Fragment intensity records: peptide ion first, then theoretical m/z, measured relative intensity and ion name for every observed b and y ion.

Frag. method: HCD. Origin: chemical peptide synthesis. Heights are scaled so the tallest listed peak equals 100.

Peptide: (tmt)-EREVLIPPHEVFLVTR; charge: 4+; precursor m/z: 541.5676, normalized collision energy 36
175.119	6 <y1>
276.167	2 <y2>
372.216	2 <b4++>
375.235	4 <y3>
428.758	17 <b5++>
434.257	11 <b9+++>
477.272	17 <b10+++>
485.300	100 <b6++>
488.319	8 <y4>
510.294	4 <b11+++>
533.827	11 <b7++>
549.309	2 <y9++>
550.319	1 <y14+++>
559.317	1 <b12+++>
582.353	6 <b8++>
597.835	3 <y10++>
635.388	20 <y5>
650.882	3 <b9++>
715.404	2 <b10++>
734.456	19 <y6>
856.509	2 <b5>
863.499	16 <y7>
969.593	3 <b6>
1000.557	4 <y8>
1097.610	1 <y9>

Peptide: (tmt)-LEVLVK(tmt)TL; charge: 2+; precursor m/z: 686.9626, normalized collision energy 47
343.254	40 <b1>
472.297	100 <b2>
570.891	2 <b6++>
571.365	57 <b3>
590.407	16 <y3>
684.449	40 <b4>
689.476	11 <y4>
783.518	10 <b5>
802.560	5 <y5>
901.628	2 <y6>
1030.671	2 <y7>

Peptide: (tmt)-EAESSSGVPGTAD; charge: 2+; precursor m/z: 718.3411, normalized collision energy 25
205.082	1 <y2>
306.130	1 <y3>
460.204	100 <y5>
559.292	2 <b3>
733.357	1 <b5>
820.389	2 <b6>
877.410	13 <b7>
976.478	100 <b8>

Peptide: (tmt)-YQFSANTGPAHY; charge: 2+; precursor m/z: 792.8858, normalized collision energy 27
319.140	100 <y2>
390.177	4 <y3>
393.234	16 <b1>
487.230	26 <y4>
521.292	18 <b2>
544.251	26 <y5>
645.299	14 <y6>
668.361	15 <b3>
702.349	89 <b11++>
755.393	16 <b4>
759.342	7 <y7>
826.430	23 <b5>
830.379	4 <y8>
917.411	5 <y9>
940.473	33 <b6>
1041.520	30 <b7>
1064.480	6 <y10>
1098.542	59 <b8>
1192.538	4 <y11>
1195.594	5 <b9>
1266.632	85 <b10>

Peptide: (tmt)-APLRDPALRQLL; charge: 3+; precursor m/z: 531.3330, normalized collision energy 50
132.102	10 <y1>
245.186	2 <y2>
301.207	100 <b1>
334.226	15 <b4++>
391.740	34 <b5++>
398.260	13 <b2>
440.266	5 <b6++>
475.785	16 <b7++>
511.344	15 <b3>
529.346	6 <y4>
532.327	4 <b8++>
610.377	2 <b9++>
642.430	4 <y5>
713.467	3 <y6>
782.472	1 <b5>
810.520	19 <y7>
925.547	1 <y8>

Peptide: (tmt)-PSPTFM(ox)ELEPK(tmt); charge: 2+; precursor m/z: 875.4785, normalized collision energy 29
376.276	9 <y1>
414.255	16 <b2>
473.328	61 <y2>
602.371	5 <y3>
612.355	3 <b4>
715.455	5 <y4>
844.498	100 <y5>
991.533	10 <y6>
1035.502	1 <b7>
1148.586	1 <b8>
1277.629	7 <b9>
1336.702	2 <y9>

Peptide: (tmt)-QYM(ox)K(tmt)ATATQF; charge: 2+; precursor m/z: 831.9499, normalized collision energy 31
166.086	4 <y1>
294.145	10 <y2>
358.229	60 <b1>
395.193	7 <y3>
521.292	21 <b2>
548.815	17 <b5++>
599.339	35 <b6++>
634.857	56 <b7++>
668.328	7 <b3>
685.381	64 <b8++>
749.410	100 <b9++>
995.572	19 <y7>
1025.585	5 <b4>
1096.623	7 <b5>
1142.608	5 <y8>
1197.670	7 <b6>
1268.707	10 <b7>
1369.755	23 <b8>